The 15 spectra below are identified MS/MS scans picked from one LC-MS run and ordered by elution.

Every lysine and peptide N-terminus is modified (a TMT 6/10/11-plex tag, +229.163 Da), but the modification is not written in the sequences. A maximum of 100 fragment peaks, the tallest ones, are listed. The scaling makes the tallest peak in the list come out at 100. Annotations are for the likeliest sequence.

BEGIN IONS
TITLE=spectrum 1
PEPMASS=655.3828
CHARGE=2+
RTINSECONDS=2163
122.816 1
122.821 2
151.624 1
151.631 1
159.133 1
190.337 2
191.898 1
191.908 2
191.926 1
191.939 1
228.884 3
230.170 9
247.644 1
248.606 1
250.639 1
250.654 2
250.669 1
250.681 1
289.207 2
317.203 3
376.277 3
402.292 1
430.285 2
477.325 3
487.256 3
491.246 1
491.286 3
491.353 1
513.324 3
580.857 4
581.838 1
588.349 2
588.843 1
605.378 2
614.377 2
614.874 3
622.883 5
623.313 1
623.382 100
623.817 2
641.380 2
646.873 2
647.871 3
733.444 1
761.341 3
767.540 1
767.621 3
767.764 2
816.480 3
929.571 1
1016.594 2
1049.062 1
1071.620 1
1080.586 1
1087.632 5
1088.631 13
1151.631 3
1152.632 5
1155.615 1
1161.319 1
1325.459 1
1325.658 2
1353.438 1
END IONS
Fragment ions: y1 at 376.277, y2 at 477.325, y3 at 605.378, y4 at 733.444, b1 at 317.203, b2 at 430.285, y3-NH3 at 588.349, y5-CH4SO at 816.480, b3-CH4SO at 513.324, b4-CH4SO at 641.380, a1 at 289.207, a2 at 402.292, precursor-CH4SO++ at 623.382, precursor-NH3++ at 646.873, intact tag at 230.170
Top candidate: SLM[Oxidation]QQTK
Conf.: 90%
Theoretical neutral mass: 1308.7477 Da | Order not shown by the fragments: none

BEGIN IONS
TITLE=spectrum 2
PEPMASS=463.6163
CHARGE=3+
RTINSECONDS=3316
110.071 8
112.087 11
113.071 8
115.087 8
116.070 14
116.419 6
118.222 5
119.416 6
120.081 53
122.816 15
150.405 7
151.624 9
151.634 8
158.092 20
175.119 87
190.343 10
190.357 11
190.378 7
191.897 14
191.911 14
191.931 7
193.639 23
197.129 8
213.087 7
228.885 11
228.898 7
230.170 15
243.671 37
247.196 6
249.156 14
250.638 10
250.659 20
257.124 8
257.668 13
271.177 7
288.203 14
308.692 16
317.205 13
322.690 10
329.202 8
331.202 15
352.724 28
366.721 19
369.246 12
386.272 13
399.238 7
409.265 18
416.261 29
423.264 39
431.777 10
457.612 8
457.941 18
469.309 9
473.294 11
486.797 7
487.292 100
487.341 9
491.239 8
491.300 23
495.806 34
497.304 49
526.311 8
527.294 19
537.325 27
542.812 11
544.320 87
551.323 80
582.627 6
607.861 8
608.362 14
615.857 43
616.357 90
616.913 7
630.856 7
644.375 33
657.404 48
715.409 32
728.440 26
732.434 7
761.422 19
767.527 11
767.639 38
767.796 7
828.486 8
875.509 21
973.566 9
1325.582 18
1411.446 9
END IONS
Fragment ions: y1 at 175.119, y2 at 288.203, y3 at 416.261, y4 at 544.320, y5 at 657.404, y5++ at 329.202, y6 at 728.440, y7 at 875.509, b1 at 386.272, b1++ at 193.639, b2++ at 257.668, b3++ at 331.202, b4 at 732.434, b4++ at 366.721, b5++ at 423.264, b6++ at 487.292, b7++ at 551.323, b8++ at 607.861, y1-NH3 at 158.092, y2-NH3 at 271.177, y3-NH3 at 399.238, y4-H2O at 526.311, y4-NH3 at 527.294, b2-NH3 at 497.304, b2-NH3++ at 249.156, b3-NH3 at 644.375, b3-NH3++ at 322.690, b4-NH3 at 715.409, b5-NH3 at 828.486, b7-NH3++ at 542.812, precursor-H2O+++ at 457.612, precursor-NH3+++ at 457.941, internal QQ at 257.124, imm. R-NH3 at 112.087, imm. F at 120.081, intact tag at 230.170
Top candidate: RQFAIQQIR
Conf.: 99%
Theoretical neutral mass: 1387.8251 Da | Order not shown by the fragments: none

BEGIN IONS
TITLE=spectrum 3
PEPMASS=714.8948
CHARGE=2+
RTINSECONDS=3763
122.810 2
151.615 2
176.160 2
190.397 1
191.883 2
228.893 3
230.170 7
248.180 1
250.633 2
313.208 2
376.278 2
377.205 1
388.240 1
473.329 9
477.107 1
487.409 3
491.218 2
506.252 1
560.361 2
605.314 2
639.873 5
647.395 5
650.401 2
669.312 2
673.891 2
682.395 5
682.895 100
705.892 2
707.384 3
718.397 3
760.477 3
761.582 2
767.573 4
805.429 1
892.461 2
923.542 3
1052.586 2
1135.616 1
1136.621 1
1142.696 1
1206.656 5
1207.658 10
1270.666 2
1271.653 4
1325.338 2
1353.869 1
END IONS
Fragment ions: y1 at 376.278, y2 at 473.329, y3 at 560.361, y4 at 647.395, y5 at 760.477, y6 at 923.542, y7 at 1052.586, b1 at 377.205, b2 at 506.252, b3 at 669.312, b3-CH4SO at 605.314, b4-CH4SO at 718.397, b5-CH4SO at 805.429, b6-CH4SO at 892.461, precursor-CH4SO++ at 682.895, precursor-H2O++ at 705.892, intact tag at 230.170
Top candidate: M[Oxidation]EYISSPK
Conf.: 90%
Theoretical neutral mass: 1427.7736 Da | Order not shown by the fragments: none

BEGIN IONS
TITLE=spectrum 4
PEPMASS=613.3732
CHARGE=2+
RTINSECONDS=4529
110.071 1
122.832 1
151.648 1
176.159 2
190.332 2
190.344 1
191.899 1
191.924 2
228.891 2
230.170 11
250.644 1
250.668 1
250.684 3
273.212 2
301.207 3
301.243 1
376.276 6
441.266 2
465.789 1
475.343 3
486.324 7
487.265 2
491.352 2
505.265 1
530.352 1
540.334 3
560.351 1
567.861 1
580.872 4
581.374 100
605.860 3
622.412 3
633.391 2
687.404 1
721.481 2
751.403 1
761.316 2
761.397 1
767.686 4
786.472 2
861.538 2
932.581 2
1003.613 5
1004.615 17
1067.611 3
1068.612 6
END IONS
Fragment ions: y1 at 376.276, y2 at 475.343, y3 at 622.412, y4 at 721.481, b1 at 301.207, b3 at 505.265, b5 at 751.403, y6-CH4SO at 861.538, b3-CH4SO at 441.266, b4-CH4SO at 540.334, b5-CH4SO at 687.404, b6-CH4SO at 786.472, a1 at 273.212, precursor-CH4SO++ at 581.374, intact tag at 230.170
Top candidate: AGM[Oxidation]VFVK
Conf.: 90%
Theoretical neutral mass: 1224.7306 Da | Order not shown by the fragments: G2-M3

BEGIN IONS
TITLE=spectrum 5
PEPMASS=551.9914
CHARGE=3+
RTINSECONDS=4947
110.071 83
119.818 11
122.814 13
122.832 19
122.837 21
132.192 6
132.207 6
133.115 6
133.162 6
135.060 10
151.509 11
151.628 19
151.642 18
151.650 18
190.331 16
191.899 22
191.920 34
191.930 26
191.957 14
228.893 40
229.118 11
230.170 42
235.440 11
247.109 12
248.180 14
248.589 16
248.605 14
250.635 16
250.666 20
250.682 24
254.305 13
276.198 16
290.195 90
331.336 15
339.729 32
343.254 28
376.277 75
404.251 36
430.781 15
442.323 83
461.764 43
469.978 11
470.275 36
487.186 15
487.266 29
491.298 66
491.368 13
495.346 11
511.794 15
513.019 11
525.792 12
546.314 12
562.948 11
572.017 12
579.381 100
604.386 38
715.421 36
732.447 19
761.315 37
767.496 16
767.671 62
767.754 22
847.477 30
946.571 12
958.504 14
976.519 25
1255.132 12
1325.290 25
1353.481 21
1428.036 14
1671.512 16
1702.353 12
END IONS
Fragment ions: y1 at 376.277, y2 at 491.298, y3 at 604.386, y4 at 732.447, y5 at 847.477, y6 at 976.519, b1 at 343.254, b2 at 442.323, b3 at 579.381, b3++ at 290.195, b4++ at 339.729, b5++ at 404.251, b6++ at 461.764, b7++ at 525.792, y4-NH3 at 715.421, y6-H2O at 958.504, precursor-NH3+++ at 546.314, internal VE at 229.118, imm. H at 110.071, intact tag at 230.170
Top candidate: LVHVEDQLDK
Conf.: 99%
Theoretical neutral mass: 1652.9503 Da | Order not shown by the fragments: none

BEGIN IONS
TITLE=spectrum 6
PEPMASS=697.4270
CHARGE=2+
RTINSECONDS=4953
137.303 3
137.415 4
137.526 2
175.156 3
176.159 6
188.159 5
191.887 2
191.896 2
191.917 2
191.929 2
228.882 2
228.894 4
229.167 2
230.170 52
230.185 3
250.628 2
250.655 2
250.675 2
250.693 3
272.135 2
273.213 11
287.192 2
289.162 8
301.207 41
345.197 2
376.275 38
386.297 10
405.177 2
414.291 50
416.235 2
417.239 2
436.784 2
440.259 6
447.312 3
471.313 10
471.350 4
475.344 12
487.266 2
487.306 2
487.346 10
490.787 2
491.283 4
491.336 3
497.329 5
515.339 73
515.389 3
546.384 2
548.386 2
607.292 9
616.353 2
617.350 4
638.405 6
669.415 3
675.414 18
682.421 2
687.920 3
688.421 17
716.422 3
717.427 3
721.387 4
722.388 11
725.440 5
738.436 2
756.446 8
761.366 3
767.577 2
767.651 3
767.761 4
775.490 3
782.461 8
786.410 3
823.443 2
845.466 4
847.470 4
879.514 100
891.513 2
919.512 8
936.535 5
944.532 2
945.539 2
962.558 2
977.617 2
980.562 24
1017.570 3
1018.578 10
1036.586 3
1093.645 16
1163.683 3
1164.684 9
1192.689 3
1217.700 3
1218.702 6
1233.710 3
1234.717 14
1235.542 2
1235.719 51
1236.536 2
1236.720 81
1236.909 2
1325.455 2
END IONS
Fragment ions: y1 at 376.275, y2 at 475.344, y3 at 638.405, y4 at 725.440, y5 at 782.461, y6 at 879.514, y6++ at 440.259, y7 at 980.562, y7++ at 490.787, y8 at 1093.645, b1 at 301.207, b2 at 414.291, b3 at 515.339, b5 at 669.415, b6 at 756.446, b7 at 919.512, b8 at 1018.578, y7-H2O at 962.558, b3-H2O at 497.329, b6-H2O at 738.436, a1 at 273.213, a2 at 386.297, a3 at 487.346, a7 at 891.513, precursor-H2O++ at 688.421, internal PGSY at 405.177, intact tag at 230.170
Top candidate: ALTPGSYVK
Conf.: 99%
Theoretical neutral mass: 1392.8382 Da | Order not shown by the fragments: none

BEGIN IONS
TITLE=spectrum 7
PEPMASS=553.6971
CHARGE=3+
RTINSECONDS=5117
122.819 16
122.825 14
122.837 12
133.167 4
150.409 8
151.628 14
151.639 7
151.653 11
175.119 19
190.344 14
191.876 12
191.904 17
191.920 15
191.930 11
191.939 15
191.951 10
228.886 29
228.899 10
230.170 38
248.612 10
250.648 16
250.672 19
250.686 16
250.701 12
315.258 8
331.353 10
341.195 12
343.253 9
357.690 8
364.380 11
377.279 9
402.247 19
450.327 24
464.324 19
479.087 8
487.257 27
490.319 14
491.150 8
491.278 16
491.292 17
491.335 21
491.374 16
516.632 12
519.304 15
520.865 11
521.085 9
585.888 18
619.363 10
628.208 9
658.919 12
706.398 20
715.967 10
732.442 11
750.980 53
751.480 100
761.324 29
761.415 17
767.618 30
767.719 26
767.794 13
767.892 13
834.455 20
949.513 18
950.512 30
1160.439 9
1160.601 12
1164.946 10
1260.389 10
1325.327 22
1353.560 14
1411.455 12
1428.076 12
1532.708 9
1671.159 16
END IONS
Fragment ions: y2 at 490.319, y3 at 619.363, y4 at 732.442, y8++ at 658.919, b1 at 343.253, b5++ at 464.324, b6++ at 520.865, a1 at 315.258, intact tag at 230.170
Top candidate: IKGGIIENK
Conf.: 90%
Theoretical neutral mass: 1658.0699 Da | Order not shown by the fragments: K2-I5, N8-K9

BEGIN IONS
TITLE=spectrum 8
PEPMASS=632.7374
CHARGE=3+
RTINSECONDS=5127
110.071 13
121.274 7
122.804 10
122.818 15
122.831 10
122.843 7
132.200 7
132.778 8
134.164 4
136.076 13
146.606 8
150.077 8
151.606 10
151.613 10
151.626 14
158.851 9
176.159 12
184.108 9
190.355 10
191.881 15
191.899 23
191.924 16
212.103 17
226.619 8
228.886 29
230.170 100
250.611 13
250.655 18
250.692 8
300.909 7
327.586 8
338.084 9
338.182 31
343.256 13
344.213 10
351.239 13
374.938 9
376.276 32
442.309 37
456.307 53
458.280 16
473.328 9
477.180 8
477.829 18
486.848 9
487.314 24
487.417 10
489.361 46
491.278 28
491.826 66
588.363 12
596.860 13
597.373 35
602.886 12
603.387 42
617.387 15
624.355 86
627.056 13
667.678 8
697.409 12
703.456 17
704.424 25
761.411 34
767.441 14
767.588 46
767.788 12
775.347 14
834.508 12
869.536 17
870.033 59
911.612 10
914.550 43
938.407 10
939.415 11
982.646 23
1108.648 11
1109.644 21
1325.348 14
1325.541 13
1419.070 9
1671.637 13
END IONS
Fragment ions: y1 at 376.276, y2 at 489.361, y4 at 703.456, y6 at 914.550, b1 at 344.213, b2++ at 351.239, b4 at 911.612, b4++ at 456.307, b5 at 982.646, b5++ at 491.826, b7++ at 597.373, b9++ at 704.424, b7-H2O++ at 588.363, precursor-NH3+++ at 627.056, intact tag at 230.170
Top candidate: NKPLAPNVDLK
Conf.: 99%
Theoretical neutral mass: 1895.1813 Da | Order not shown by the fragments: P3-L4, P6-N7, V8-D9

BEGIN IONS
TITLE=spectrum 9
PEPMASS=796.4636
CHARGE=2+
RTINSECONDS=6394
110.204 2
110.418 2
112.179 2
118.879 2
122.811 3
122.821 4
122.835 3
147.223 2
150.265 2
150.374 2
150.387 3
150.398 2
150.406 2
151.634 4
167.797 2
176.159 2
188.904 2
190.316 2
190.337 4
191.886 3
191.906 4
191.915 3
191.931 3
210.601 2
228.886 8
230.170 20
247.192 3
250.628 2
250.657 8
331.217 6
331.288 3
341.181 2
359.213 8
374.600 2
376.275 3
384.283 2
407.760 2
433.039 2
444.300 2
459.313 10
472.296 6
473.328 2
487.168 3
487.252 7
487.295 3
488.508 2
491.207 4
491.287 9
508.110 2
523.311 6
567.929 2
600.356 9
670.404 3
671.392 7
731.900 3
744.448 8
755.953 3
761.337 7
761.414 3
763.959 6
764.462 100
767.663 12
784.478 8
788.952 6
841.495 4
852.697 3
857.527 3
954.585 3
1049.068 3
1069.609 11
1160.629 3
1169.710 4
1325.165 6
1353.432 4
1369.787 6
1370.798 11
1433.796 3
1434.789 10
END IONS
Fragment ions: y1 at 376.275, y2 at 523.311, b1 at 359.213, b2 at 472.296, b3 at 600.356, b4 at 671.392, b5 at 784.478, b6 at 841.495, b7 at 954.585, b8 at 1069.609, y2-CH4SO at 459.313, y5-CH4SO at 744.448, y6-CH4SO at 857.527, y9-CH4SO at 1169.710, a1 at 331.217, a2 at 444.300, precursor-CH4SO++ at 764.462, intact tag at 230.170
Top candidate: ELQALGLDM[Oxidation]K
Conf.: 99%
Theoretical neutral mass: 1590.9057 Da | Order not shown by the fragments: none

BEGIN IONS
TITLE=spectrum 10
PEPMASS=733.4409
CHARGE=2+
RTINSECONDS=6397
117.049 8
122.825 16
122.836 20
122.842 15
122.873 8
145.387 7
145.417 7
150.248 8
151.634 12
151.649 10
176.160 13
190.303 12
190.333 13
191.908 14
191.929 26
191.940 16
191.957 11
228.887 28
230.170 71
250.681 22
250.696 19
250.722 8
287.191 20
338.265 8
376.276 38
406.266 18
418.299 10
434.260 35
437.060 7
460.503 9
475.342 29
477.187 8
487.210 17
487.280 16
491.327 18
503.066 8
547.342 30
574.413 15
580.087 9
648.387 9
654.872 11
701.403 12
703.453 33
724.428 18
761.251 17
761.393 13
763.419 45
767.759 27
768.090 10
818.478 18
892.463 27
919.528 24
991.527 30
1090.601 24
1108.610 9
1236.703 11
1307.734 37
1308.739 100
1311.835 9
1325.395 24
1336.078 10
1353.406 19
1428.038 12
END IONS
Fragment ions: y1 at 376.276, y2 at 475.342, y3 at 574.413, y4 at 703.453, y5 at 818.478, y6 at 919.528, b1 at 287.191, b2 at 434.260, b3 at 547.342, b4 at 648.387, b5 at 763.419, b6 at 892.463, b7 at 991.527, b8 at 1090.601, a2 at 406.266, precursor-H2O++ at 724.428, intact tag at 230.170
Top candidate: GFITDEVVK
Conf.: 99%
Theoretical neutral mass: 1464.8594 Da | Order not shown by the fragments: none

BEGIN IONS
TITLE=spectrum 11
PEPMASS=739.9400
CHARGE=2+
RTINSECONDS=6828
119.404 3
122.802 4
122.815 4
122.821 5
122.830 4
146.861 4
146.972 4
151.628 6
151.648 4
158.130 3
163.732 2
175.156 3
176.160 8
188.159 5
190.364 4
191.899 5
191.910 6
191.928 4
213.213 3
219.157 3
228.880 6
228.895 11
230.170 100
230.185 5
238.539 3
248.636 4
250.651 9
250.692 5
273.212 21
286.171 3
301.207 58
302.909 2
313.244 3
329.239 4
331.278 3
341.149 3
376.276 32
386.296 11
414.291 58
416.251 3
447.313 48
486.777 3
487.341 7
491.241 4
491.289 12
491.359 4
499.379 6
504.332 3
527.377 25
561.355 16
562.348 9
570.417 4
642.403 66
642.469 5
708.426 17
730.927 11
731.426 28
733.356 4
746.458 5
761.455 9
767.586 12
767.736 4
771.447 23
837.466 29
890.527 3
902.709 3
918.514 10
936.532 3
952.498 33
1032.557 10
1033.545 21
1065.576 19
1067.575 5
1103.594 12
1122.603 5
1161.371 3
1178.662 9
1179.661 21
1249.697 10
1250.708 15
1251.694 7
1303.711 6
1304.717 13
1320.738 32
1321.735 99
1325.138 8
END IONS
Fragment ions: y1 at 376.276, y2 at 447.313, y3 at 561.355, y4 at 708.426, y5 at 837.466, y6 at 952.498, y7 at 1065.576, y8 at 1178.662, b1 at 301.207, b2 at 414.291, b3 at 527.377, b4 at 642.403, b5 at 771.447, b6 at 918.514, b7 at 1032.557, b8 at 1103.594, a1 at 273.212, a2 at 386.296, a3 at 499.379, precursor-H2O++ at 730.927, precursor-NH3++ at 731.426, intact tag at 230.170
Top candidate: ALIDEFNAK
Conf.: 99%
Theoretical neutral mass: 1477.8546 Da | Order not shown by the fragments: none

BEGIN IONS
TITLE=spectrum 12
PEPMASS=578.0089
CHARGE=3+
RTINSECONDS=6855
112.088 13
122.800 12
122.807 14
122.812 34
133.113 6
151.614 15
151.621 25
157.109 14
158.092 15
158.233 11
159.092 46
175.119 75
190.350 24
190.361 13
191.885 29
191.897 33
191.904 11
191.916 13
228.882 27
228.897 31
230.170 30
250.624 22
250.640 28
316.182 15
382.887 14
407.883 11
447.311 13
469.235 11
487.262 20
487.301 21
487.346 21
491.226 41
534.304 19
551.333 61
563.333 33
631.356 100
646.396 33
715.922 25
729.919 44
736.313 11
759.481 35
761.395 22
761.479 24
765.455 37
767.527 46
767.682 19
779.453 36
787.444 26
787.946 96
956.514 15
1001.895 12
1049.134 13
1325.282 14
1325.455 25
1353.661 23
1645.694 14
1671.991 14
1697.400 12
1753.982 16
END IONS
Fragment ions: y1 at 175.119, y4 at 534.304, y5 at 631.356, y5++ at 316.182, b4 at 646.396, b5 at 759.481, b7++ at 551.333, b10++ at 729.919, b11++ at 779.453, y1-H2O at 157.109, y1-NH3 at 158.092, y7-NH3 at 956.514, imm. R-NH3 at 112.088, imm. W at 159.092, intact tag at 230.170
Top candidate: TLTTLWRPPYVR
Conf.: 99%
Theoretical neutral mass: 1731.0035 Da | Order not shown by the fragments: T1-T4, W6-R7, P9-Y10

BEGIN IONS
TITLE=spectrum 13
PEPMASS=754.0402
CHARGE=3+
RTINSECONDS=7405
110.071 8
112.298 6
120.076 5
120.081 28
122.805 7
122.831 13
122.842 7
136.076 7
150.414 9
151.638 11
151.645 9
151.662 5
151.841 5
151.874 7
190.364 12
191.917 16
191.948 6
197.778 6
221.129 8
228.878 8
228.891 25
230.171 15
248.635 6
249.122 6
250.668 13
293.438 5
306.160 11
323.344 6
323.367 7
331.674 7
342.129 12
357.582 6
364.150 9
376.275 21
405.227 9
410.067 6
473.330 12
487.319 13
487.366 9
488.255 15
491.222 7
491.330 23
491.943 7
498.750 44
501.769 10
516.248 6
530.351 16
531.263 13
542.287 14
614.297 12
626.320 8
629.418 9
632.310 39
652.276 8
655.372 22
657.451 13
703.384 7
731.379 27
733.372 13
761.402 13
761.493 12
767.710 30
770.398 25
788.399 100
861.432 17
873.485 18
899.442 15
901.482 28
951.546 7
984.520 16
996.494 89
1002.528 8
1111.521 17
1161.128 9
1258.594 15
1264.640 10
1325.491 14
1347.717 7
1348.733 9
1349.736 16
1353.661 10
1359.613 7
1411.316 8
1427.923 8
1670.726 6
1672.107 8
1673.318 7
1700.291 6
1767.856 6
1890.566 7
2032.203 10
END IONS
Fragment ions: y2 at 306.160, y3 at 405.227, y4 at 542.287, y5 at 655.372, y6 at 770.398, y7 at 899.442, y8 at 996.494, y8++ at 498.750, y9 at 1111.521, y10 at 1258.594, b3 at 531.263, b4 at 632.310, b5 at 731.379, b6 at 788.399, b7 at 901.482, b8 at 1002.528, b4-H2O at 614.297, b8-H2O at 984.520, a5 at 703.384, a7 at 873.485, internal TF-CO at 221.129, internal TF at 249.122, internal DPE at 342.129, internal TFD at 364.150, imm. H at 110.071, imm. F at 120.081, intact tag at 230.171
Top candidate: DGETVGLTFDPEDIHVMR
Conf.: 99%
Theoretical neutral mass: 2259.1044 Da | Order not shown by the fragments: D1-E3, M17-R18

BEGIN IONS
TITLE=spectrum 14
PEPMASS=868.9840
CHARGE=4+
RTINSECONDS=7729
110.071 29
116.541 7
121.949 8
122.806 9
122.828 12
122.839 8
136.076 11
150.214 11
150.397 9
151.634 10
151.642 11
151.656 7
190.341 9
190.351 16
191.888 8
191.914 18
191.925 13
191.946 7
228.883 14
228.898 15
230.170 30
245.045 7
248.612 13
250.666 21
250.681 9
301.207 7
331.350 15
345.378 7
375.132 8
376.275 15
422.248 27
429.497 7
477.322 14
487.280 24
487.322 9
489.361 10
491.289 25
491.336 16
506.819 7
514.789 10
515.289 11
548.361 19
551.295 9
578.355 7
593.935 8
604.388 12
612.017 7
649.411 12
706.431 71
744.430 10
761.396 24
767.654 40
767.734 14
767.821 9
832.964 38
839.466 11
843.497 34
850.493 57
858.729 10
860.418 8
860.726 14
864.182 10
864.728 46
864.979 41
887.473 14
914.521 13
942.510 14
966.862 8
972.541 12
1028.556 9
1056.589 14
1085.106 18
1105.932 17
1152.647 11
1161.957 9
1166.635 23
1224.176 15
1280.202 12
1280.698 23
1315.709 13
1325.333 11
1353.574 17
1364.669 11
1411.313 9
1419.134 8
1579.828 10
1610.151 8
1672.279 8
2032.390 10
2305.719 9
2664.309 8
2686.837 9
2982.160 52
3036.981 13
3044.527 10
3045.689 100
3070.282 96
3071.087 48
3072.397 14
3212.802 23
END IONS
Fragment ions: y1 at 376.275, y2 at 477.322, y3 at 548.361, y4 at 649.411, y5 at 706.431, y6++ at 422.248, y7 at 914.521, y8 at 1028.556, y8++ at 514.789, y15++ at 887.473, b1 at 301.207, b5 at 744.430, b6 at 843.497, b7 at 972.541, b12++ at 850.493, b16++ at 1056.589, b17++ at 1085.106, b18++ at 1166.635, b20++ at 1280.202, b21++ at 1315.709, precursor-NH3++++ at 864.728, imm. H at 110.071, imm. Y at 136.076, intact tag at 230.170, y8++ 13C at 515.289, precursor-NH3++++ 13C at 864.979, b20++ 13C at 1280.698
Top candidate: AMQLAVEEAGIKPSEVGYINAHGTATK
Conf.: 99%
Theoretical neutral mass: 3471.9004 Da | Order not shown by the fragments: M2-A5, E8-K12, P13-V16

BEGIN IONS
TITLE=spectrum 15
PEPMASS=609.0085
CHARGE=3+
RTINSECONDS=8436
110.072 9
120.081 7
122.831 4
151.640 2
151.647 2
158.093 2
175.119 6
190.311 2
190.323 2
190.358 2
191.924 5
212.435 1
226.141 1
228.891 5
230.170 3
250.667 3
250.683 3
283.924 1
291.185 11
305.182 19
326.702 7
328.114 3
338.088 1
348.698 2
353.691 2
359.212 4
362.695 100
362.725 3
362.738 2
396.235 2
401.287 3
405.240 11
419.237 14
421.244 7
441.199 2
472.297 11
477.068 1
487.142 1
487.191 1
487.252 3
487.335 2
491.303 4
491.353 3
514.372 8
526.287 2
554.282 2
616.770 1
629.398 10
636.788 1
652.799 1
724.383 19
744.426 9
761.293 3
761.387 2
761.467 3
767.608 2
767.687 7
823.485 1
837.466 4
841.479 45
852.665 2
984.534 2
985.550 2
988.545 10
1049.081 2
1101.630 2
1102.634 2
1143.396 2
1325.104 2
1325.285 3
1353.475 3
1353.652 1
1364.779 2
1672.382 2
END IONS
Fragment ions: y1 at 175.119, y3 at 401.287, y4 at 514.372, y5 at 629.398, y6 at 744.426, y7 at 841.479, y7++ at 421.244, y8 at 988.545, y9 at 1101.630, b1 at 359.212, b2 at 472.297, b3++ at 305.182, b4 at 724.383, b4++ at 362.695, b5 at 837.466, b5++ at 419.237, b6 at 984.534, y1-NH3 at 158.093, b4-H2O++ at 353.691, internal PDD at 328.114, internal PDDL at 441.199, internal PDDLL at 554.282, imm. H at 110.072, imm. F at 120.081, intact tag at 230.170, y9 13C at 1102.634
Top candidate: ELHDLFPDDLLIR
Conf.: 99%
Theoretical neutral mass: 1823.9984 Da | Order not shown by the fragments: none

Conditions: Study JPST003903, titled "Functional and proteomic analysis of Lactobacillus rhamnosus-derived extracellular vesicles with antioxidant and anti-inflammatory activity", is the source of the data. Taxonomy: Lacticaseibacillus rhamnosus. Vesicles lysed in 8 M urea, reduced with DTT, alkylated with iodoacetamide, trypsin digested, C18 desalted, TMT 6-plex labelled and pooled; nano-LC on PepMap C18 50 cm, 180 min gradient, Orbitrap Exploris 480. Sample conditions: strain: BS-Pro-8 (KCTC 15876BP); material: bacterial vesicles (extracellular vesicles and cell-derived vesicles, pooled); method: TMT 6-plex, nano-LC C18, Orbitrap Exploris 480; tmt channels: extracellular vesicles and cell-derived vesicles. Digestion of the proteins employed trypsin. The technique used to fragment the peptides was HCD.